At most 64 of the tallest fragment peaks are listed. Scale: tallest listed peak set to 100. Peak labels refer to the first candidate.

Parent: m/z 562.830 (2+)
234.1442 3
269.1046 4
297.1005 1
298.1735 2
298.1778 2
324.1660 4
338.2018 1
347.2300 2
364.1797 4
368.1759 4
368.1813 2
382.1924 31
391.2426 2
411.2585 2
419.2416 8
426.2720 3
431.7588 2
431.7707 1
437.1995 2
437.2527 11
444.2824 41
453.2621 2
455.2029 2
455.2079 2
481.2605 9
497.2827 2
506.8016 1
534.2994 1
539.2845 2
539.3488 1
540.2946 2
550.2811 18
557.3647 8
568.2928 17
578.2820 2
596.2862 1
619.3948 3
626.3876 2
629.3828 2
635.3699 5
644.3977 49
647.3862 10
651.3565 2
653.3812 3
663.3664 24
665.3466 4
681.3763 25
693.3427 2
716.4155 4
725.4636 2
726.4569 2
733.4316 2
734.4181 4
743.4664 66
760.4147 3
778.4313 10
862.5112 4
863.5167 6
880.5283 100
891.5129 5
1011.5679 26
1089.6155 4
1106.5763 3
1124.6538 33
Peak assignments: 234.1442: y_2+, 347.2300: y_3+, 444.2824: y_4+, 557.3647: y_5+, 644.3977: y_6+, 743.4664: y_7+, 880.5283: y_8+, 1011.5679: y_9+, 382.1924: b_3+, 481.2605: b_4+, 568.2928: b_5+, 681.3763: b_6+, 778.4313: b_7+, 891.5129: b_8+, 426.2720: y_4-H2O+, 626.3876: y_6-H2O+, 725.4636: y_7-H2O+, 862.5112: y_8-H2O+, 431.7588: y_8-H2O++, 497.2827: y_9-H2O++, 364.1797: b_3-H2O+, 550.2811: b_5-H2O+, 663.3664: b_6-H2O+, 760.4147: b_7-H2O+, 437.2527: b_8-H2O++, 453.2621: a_4+, 540.2946: a_5+, 653.3812: a_6+, 863.5167: a_8+, 1124.6538: precursor+, 269.1046: MH internal, 298.1778: SLP internal, 324.1660: HVS internal, 368.1759: MHV internal, 411.2585: SLPI internal, 455.2079: MHVS internal
Assignment: IMHVSLPISK, secure, 99%
Mods: none; Molecular formula: C51H89N13O13S; Calculated monoisotopic mass: 1123.6424 Da; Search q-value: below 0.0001

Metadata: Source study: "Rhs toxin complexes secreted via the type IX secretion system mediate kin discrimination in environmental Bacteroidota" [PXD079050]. The sample is from Chryseobacterium nematophagum. Enzyme used for proteolysis: trypsin. Spectrometer: timsTOF HT.